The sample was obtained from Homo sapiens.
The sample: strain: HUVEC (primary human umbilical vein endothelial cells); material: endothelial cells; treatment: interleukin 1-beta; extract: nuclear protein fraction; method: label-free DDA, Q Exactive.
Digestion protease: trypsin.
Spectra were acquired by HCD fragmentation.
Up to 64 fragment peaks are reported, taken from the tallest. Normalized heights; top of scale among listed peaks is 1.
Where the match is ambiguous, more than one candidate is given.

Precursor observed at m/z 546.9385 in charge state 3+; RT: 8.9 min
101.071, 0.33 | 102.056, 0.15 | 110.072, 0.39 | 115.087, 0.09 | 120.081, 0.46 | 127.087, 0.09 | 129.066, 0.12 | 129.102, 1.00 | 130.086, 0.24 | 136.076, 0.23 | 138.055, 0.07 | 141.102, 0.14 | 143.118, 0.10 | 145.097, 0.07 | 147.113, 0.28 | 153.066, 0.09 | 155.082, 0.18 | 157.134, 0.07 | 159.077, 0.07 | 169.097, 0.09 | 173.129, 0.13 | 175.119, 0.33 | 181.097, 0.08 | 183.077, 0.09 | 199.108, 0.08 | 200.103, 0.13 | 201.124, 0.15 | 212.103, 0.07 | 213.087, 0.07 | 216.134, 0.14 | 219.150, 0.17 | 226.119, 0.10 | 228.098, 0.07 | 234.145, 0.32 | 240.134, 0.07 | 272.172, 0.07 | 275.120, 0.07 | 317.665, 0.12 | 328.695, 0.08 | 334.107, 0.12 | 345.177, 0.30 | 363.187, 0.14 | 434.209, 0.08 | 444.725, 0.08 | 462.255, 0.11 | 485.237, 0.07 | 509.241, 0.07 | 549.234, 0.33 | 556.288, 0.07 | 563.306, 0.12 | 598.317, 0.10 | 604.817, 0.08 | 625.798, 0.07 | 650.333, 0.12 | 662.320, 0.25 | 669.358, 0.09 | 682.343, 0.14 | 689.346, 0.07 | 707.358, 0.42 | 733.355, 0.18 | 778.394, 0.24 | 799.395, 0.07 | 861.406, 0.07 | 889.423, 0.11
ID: SKAM[+15.9949]DLAQAGSTVESK [near certain]
Molecular formula: C66H115N19O27S; Mass error: +0.4 ppm; Intensity explained: 55%; Organism: Homo sapiens; Neutral mass: 1637.794 Da; Order not shown by the fragments: S1-K2, A3-M4
Peak labels:
129.102 → y(1)-18
707.358 → y(7)
101.071 → immonium Q
549.234 → b(5)
234.145 → y(2)
345.177 → y(3)-18
147.113 → y(1)
662.320 → b(6)
130.086 → y(1)-17
778.394 → y(8)
733.355 → b(7)
102.056 → immonium E
216.134 → b(2)
363.187 → y(3)
563.306 → y(5)
650.333 → y(6)
334.107 → int(AM[+15.9949]D)
462.255 → y(4)
889.423 → y(9)-17
598.317 → b(6)-64
669.358 → b(7)-64
199.108 → b(2)-17
434.209 → b(4)
444.725 → y(9)-18^2
861.406 → b(8)
689.346 → y(7)-18
485.237 → b(5)-64
275.120 → b(5)^2